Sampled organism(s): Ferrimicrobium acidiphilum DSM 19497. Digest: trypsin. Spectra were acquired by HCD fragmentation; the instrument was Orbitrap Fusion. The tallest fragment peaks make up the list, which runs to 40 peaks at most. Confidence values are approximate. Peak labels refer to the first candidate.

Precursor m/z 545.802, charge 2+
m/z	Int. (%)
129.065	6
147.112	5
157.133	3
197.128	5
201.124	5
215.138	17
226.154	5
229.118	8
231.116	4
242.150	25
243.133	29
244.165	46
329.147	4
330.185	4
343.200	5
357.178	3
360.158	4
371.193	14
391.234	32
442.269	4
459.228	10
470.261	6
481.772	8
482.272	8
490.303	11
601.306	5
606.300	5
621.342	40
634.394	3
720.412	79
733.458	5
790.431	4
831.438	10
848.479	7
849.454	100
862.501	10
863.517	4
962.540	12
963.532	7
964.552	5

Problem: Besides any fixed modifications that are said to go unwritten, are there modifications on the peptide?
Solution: No modification to report.

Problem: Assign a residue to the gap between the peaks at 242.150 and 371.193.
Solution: The distance between the peaks is 129.043, which fits the residue mass of glutamate (E), 129.043.

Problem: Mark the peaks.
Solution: 147.112: y1 +K, 244.165: y2 +P, 391.234: y3 +F, 490.303: y4 +V, 621.342: y5 +M, 720.412: y6 +V, 849.454: y7 +E, 962.540: y8 +I, 481.772: y8 2+, 129.065: b2 +GA, 242.150: b3 +I, 371.193: b4 +E, 470.261: b5 +V, 601.306: b6 +M, 226.154: y2-H2O, 831.438: y7-H2O, 343.200: a4, 442.269: a5, 201.124: internal EV-CO, 215.138: internal IE-CO, 229.118: internal EV, 231.116: internal VM, 243.133: internal IE, 330.185: internal VMV, 360.158: internal EVM, 459.228: internal EVMV, 482.272: y8 2+ isotope

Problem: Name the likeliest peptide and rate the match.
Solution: {"GAIEVMVFPK": "99%"}

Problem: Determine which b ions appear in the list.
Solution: b2, b3, b4, b5 and b6.

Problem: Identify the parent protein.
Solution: DNA polymerase III subunit alpha (dnaE, A0A0D8FRC1), residues 1058 to 1067.